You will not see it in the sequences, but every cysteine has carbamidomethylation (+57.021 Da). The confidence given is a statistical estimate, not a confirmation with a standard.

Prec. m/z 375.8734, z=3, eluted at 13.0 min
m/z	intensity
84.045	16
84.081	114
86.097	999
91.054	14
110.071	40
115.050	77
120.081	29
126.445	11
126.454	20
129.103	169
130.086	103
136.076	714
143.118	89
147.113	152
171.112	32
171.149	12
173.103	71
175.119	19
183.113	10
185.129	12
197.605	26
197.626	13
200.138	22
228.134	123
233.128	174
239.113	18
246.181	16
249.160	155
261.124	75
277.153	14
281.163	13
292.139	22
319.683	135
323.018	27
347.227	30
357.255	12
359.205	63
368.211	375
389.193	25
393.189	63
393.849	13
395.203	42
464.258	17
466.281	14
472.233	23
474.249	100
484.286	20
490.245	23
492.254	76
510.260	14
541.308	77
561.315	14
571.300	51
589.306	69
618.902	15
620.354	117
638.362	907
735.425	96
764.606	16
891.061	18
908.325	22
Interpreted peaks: 84.081 is imm K-NH3, 86.097 is imm L/I, 110.071 is imm H, 115.050 is b2, 129.103 is y1-H2O, 130.086 is y1-NH3, 136.076 is imm Y, 143.118 is internal GL-CO, 147.113 is y1, 171.112 is internal GL, 200.138 is a3, 228.134 is b3, 233.128 is internal YP-CO, 239.113 is internal HT, 246.181 is y2, 249.160 is internal LY-CO, 261.124 is internal YP, 277.153 is internal LY, 292.139 is internal PGH, 319.683 is y6++, 347.227 is y3, 359.205 is y7-H2O++, 368.211 is y7++, 389.193 is internal PPGH, 393.189 is internal PGHT, 395.203 is internal GHTV, 466.281 is y4-H2O, 484.286 is y4, 490.245 is b10++, 492.254 is internal PGHTV, 541.308 is y5, 589.306 is internal PPGHTV, 620.354 is y6-H2O, 638.362 is y6
Call: GGLYPPGHTVK
Probability: 99%
Mods: none
Explained intensity: 88%
Bonds covered: 9 of 10
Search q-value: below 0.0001
Precursor neutral mass: 1124.598 Da
Order not shown by the fragments: none

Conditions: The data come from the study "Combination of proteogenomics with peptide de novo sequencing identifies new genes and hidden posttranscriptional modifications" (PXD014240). Sampled organism(s): Sordaria macrospora. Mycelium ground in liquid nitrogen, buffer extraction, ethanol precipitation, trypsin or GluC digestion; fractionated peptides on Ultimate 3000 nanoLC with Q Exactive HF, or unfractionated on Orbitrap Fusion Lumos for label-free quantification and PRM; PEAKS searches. Sample details: strain: R19027 (wild type); genotype: wild type; genome: PRJNA391581; material: mycelium; time: 7 days; medium: BMM liquid medium; method: trypsin digestion, pH 8. For digestion, trypsin was used.